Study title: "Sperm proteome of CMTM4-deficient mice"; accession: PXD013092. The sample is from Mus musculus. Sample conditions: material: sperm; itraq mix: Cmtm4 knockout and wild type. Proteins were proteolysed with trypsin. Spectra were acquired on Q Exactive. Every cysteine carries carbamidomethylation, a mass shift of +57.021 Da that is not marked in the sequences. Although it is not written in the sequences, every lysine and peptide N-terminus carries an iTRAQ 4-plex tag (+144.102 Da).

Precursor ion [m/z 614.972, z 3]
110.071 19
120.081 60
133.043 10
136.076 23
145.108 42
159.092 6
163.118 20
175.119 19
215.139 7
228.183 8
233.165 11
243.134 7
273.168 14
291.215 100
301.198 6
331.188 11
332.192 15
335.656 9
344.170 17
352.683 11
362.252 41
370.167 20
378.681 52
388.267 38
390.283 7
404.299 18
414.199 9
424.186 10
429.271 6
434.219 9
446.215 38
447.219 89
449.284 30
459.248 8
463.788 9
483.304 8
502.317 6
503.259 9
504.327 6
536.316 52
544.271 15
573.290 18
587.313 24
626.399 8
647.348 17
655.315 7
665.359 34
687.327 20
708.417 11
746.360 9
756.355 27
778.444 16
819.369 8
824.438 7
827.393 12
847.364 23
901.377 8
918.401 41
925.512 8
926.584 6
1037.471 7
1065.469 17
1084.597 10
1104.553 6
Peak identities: 291.215 y1 +K, 362.252 y2 +A, 449.284 y3 +S, 536.316 y4 +S, 665.359 y5 +E, 778.444 y6 +L, 925.512 y7 +F, 273.168 b1 +Q, 459.248 b2 +W, 573.290 b3 +N, 687.327 b4 +N, 847.364 b5 +C, 918.401 b6 +A, 1065.469 b7 +F, 647.348 y5-18, 901.377 b6-17, 819.369 a5, 1037.471 a7, 215.139 internal-LE-28, 243.134 internal-LE, 120.081 immonium F, 133.043 immonium C(cam), 159.092 immonium W, 145.108 cleaved tag
Best hit: QWNNCAFLESSAK (very high)
Mods: only the fixed ones
Elemental formula: C75[13C]6H123N21[15N]2O24S
Calculated mass: 1841.8974 Da
Matched intensity: 48%
Bonds covered: 12 of 12
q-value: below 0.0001
Source protein: Ras-related protein Rap-1b (Rap1b, Q99JI6)
Location: 137-149
Protein's organism: Mus musculus
Observed mass: 1841.894 Da